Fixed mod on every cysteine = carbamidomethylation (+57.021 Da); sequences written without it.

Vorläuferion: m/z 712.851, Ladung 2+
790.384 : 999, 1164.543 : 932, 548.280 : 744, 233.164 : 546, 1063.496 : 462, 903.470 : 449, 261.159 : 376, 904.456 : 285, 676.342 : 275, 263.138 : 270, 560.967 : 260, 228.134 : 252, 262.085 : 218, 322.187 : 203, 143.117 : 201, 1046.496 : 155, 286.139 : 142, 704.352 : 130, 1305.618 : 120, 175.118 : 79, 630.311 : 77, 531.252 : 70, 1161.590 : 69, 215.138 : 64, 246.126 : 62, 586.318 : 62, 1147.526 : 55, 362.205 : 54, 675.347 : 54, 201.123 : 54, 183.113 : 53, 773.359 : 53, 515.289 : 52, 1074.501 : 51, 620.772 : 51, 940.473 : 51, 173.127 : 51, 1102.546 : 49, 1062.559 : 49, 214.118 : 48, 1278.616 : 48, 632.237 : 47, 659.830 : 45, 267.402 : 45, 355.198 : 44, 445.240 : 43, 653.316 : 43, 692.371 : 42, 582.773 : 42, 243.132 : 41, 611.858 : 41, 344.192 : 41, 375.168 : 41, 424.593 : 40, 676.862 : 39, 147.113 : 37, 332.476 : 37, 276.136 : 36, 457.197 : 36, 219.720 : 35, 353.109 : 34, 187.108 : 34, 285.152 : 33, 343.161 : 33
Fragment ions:
175.118 → y1 +R
322.187 → y2 +F
548.280 → y4 +PQ(+0.98)
676.342 → y5 +Q
790.384 → y6 +N
903.470 → y7 +I
1063.496 → y8 +C
1164.543 → y9 +T
582.773 → y9 2+
261.159 → b2 +FL
362.205 → b3 +T
531.252 → y4-NH3
773.359 → y6-NH3
1147.526 → y9-NH3
630.311 → y10-H2O 2+
344.192 → b3-H2O
233.164 → a2
215.138 → int(LT)
228.134 → int(IN)
262.085 → int(TC)
375.168 → int(LTC)
Match: FLTCINQPQ(+0.98)FR (near certain, 99%)
Formula: C64H97N17O18S
Calculated mass: 1423.6918 Da
Explained intensity: 66%
Organism: Homo sapiens
Stretches of unproven order: F1-L2, P8-Q9

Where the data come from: Sample origin: Homo sapiens. Fragmentation technique: HCD.